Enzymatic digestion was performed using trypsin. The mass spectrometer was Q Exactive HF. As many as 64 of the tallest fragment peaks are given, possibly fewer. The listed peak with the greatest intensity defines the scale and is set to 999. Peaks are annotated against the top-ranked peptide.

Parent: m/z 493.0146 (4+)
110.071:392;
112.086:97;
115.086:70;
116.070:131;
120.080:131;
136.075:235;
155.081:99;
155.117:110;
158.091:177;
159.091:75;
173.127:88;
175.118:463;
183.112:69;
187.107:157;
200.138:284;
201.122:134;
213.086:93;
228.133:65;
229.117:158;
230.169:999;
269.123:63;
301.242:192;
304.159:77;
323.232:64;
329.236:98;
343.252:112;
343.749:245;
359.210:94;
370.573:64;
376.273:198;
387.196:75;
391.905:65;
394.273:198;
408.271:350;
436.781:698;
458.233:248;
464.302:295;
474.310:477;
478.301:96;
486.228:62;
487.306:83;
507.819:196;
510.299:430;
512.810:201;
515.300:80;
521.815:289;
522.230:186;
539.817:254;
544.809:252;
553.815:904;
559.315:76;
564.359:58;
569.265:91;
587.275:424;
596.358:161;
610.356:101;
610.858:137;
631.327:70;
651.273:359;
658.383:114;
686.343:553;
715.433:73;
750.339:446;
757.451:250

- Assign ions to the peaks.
  175.118 y1 | 304.159 y2 | 522.230 y4 | 651.273 y5 | 750.339 y6 | 329.236 b1 | 343.749 b2^2 | 408.271 b3^2 | 436.781 b4^2 | 510.299 b5^2 | 553.815 b6^2 | 610.356 b7^2 | 158.091 y1-NH3 | 387.196 y3-CH4SO | 458.233 y4-CH4SO | 587.275 y5-CH4SO | 686.343 y6-CH4SO | 544.809 b6-H2O^2 | 301.242 a1 | 112.086 imm R-NH3 | 230.169 intact tag | 610.858 b7^2 iso1

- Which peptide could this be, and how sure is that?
  [TMT6plex]-VK[TMT6plex]EGM[Oxidation]SIVEAM[Oxidation]ER, 99%

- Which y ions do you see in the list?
  y1, y2, y4, y5 and y6.

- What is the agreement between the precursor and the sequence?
  The deviation from the calculated m/z of 493.0179 is -6.7 ppm.